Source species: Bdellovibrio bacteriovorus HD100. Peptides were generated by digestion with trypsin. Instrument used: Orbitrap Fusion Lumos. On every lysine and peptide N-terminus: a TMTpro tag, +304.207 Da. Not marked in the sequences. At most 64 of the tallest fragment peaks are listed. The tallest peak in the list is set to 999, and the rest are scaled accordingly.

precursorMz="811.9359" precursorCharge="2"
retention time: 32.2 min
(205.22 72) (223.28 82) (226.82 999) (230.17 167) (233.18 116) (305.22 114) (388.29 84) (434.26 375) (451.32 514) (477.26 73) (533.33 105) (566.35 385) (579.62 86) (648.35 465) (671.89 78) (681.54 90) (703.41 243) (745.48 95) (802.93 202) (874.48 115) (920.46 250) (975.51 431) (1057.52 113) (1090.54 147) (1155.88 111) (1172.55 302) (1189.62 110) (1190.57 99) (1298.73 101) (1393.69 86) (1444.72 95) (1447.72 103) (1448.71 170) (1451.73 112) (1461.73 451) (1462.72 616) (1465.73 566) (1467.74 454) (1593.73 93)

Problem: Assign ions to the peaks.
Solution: 451.32 is y1 +K | 566.35 is y2 +D | 703.41 is y3 +H | 874.48 is y5 +GN | 975.51 is y6 +T | 1090.54 is y7 +D | 1189.62 is y8 +V | 434.26 is b1 +E | 533.33 is b2 +V | 648.35 is b3 +D | 920.46 is b6 +TGN | 1057.52 is b7 +H | 1172.55 is b8 +D | 802.93 is p-H2O++ | 305.22 is intact tag

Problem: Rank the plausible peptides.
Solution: EVDTGNHDK
Probability correct: 99%
Not ruled out: none in contention

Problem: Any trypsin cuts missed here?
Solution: There are none.

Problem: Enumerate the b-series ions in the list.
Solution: b1, b2, b3, b6, b7 and b8.

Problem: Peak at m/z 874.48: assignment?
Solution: At m/z 874.48 the ion is y5, which denotes the last 5 residues (GNHDK), charge 1+.

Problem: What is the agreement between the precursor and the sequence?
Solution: Referenced to the computed m/z of 811.9351, the error is +1.0 ppm.